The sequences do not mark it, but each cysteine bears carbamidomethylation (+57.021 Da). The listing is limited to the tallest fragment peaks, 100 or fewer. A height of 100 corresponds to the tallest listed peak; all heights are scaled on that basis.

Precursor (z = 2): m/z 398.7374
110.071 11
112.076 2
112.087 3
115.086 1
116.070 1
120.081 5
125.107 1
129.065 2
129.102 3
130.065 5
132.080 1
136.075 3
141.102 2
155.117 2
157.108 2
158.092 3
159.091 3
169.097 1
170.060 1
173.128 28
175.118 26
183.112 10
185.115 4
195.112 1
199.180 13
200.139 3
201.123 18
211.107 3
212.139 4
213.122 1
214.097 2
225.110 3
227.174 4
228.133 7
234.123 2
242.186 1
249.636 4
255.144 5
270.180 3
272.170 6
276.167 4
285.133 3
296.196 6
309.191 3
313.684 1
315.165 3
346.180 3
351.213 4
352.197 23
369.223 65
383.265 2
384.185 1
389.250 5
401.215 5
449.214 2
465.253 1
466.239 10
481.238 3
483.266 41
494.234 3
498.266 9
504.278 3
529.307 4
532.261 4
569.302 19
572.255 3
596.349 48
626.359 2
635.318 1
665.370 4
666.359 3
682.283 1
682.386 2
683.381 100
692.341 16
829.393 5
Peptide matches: {"ISLNPPR": "near certain, 99%"}
Elemental formula: C35H61N11O10
Calculated monoisotopic mass: 795.4603 Da
Intensity explained: 69%
Bond coverage: 6 of 6
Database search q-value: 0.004
Termini: one end was not made by the enzyme
Stretches of unproven order: none
Ions assigned: 112.087 is imm. R-NH3, 157.108 is y1-H2O, 158.092 is y1-NH3, 173.128 is a2, 175.118 is y1, 183.112 is b2-H2O, 195.112 is int PP, 200.139 is int LN-CO, 201.123 is b2, 228.133 is int LN, 255.144 is y2-NH3, 272.170 is y2, 296.196 is b3-H2O, 315.165 is int SLN, 351.213 is y3-H2O, 352.197 is y3-NH3, 369.223 is y3, 465.253 is y4-H2O, 466.239 is y4-NH3, 483.266 is y4, 596.349 is y5, 665.370 is y6-H2O, 666.359 is y6-NH3, 683.381 is y6

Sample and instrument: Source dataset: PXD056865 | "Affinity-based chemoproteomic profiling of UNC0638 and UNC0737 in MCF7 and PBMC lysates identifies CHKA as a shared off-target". Sample organism: Homo sapiens. Affinity-based chemoproteomics was used to find protein targets of the G9a/GLP inhibitor UNC0638 and its inactive control UNC0737. A biotinylated UNC0638 analogue on streptavidin beads enriched binders from MCF7 or PBMC lysates pre-incubated with DMSO, UNC0638 or UNC0737 as competitors. Sample conditions: strain: peripheral blood mononuclear cells; material: whole cell lysate; extract: affinity pull-down on immobilised UNC0965 (biotinylated UNC0638). Peptides were produced with trypsin as the protease. Acquisition instrument: Q Exactive. Peaks come from MaxQuant's processed lists, in which most multiply charged fragments are given as 1+.